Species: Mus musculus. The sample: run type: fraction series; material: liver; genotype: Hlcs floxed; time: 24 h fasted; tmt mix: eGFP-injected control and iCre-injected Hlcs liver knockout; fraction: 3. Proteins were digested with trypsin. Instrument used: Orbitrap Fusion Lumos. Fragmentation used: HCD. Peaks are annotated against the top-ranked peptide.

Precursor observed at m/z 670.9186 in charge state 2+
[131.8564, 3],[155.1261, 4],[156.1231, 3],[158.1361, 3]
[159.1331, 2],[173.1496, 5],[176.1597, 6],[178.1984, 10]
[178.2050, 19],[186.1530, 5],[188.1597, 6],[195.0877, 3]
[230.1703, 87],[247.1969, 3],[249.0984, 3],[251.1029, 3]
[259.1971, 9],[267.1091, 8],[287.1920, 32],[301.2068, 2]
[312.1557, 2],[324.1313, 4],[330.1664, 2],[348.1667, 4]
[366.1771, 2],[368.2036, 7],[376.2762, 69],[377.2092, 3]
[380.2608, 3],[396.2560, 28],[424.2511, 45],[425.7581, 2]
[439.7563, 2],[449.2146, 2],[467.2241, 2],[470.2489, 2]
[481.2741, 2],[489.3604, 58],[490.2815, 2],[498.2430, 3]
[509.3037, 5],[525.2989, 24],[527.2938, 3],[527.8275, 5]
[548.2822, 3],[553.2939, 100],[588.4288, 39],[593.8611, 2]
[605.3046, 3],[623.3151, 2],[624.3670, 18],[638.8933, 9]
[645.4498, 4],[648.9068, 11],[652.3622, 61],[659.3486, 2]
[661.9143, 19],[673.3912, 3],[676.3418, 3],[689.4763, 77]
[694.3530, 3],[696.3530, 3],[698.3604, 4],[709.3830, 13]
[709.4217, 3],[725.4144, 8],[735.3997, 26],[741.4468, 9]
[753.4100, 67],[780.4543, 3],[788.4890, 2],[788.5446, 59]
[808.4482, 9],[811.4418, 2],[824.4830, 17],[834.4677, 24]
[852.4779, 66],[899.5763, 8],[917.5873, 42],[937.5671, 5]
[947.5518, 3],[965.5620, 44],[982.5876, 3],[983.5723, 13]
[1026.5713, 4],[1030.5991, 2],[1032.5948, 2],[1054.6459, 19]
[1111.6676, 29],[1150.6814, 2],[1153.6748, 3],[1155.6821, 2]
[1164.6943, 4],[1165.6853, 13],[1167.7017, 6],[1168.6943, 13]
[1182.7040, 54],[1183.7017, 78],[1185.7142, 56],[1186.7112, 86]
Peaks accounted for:
376.2762: y1 +K[+229.1629]
489.3604: y2 +L
588.4288: y3 +V
689.4763: y4 +T
788.5446: y5 +V
917.5873: y6 +E
1054.6459: y7 +H
527.8275: y7++
287.1920: b1 +[+229.1629]-G
424.2511: b2 +H
553.2939: b3 +E
652.3622: b4 +V
753.4100: b5 +T
377.2092: b5++
852.4779: b6 +V
965.5620: b7 +L
899.5763: y6-H2O
735.3997: b5-H2O
368.2036: b5-H2O++
834.4677: b6-H2O
947.5518: b7-H2O
259.1971: a1
396.2560: a2
525.2989: a3
624.3670: a4
725.4144: a5
824.4830: a6
937.5671: a7
661.9143: precursor-H2O++
249.0984: internal HE-H2O
267.1091: internal HE
312.1557: internal EVT-H2O
330.1664: internal EVT
348.1667: internal HEV-H2O
366.1771: internal HEV
467.2241: internal HEVT
230.1703: cleaved tag
Top hit: [+229.1629]-GHEVTVLK[+229.1629] (prob. 99%)
Share of listed intensity explained: 66%
Cleavages seen: 7 of 7
Precursor neutral mass: 1339.823 Da